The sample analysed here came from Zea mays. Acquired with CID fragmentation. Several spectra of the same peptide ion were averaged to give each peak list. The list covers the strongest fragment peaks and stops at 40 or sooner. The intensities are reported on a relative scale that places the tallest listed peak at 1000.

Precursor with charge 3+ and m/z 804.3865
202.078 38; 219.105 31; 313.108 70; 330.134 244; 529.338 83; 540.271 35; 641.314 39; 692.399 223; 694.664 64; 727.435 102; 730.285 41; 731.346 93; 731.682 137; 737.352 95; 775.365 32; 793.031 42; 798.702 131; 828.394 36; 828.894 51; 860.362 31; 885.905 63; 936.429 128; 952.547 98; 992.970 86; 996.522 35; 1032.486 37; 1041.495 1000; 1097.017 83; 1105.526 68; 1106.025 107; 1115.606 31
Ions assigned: 529.34 y4 | 692.40 y5 | 952.55 y7 | 1115.61 y8 | 828.39 y12++ | 885.91 y13++ | 936.43 y14++ | 992.97 y15++ | 1041.50 y16++ | 694.66 y16+++ | 1105.53 y17++ | 737.35 y17+++ | 775.37 y18+++ | 202.08 b2 | 330.13 b3 | 540.27 b5 | 641.31 b6 | 730.29 b12++ | 860.36 b14++ | 1032.49 y16-H2O++ | 1097.02 y17-NH3++ | 313.11 b3-NH3 | 798.70 prec-NH3+++ | 828.89 y12++ M+1 | 1106.03 y17++ M+1
Rank 1: SNQPLTDDHC(+57.02)QYFLYQLLR
Est. probability: 99%
Other possibilities: -
Modified residues: carbamidomethylation on C10; Formula: C107H159N29O33S; Calculated monoisotopic mass: 2410.1376 Da; Backbone bonds with an ion: 11 of 18